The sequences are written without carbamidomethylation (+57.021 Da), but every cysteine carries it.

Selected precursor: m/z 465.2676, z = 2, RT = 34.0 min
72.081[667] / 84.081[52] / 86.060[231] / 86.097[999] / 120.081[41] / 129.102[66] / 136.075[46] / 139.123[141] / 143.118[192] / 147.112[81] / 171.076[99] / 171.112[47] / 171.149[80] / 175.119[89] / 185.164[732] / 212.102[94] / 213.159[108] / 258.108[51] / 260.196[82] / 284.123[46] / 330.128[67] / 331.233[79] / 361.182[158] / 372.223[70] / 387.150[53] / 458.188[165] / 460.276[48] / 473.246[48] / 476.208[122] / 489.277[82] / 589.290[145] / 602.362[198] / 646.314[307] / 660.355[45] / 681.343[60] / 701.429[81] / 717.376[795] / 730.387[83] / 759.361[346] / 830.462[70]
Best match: VIGAEEALK, 0.99
Modified residues: none
Calculated mass: 928.5229 Da
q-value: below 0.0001
Observed mass: 928.521 Da
Order not fixed by the main ion series: A4-E5
Assignments:
ion	m/z
imm(V)	72.081
imm(K-NH3)	84.081
imm(L/I)	86.097
y1-H2O	129.102
internal IG-CO	143.118
y1	147.112
internal IG	171.112
a2	185.164
b2	213.159
internal GAE	258.108
y2	260.196
internal AEE	330.128
y3	331.233
internal GAEE	387.150
y4	460.276
y6	660.355
y7	717.376
y8	830.462

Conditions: The sample is from Schistosoma mansoni. Protein digestion was performed with trypsin. The instrument in this experiment was Q Exactive HF.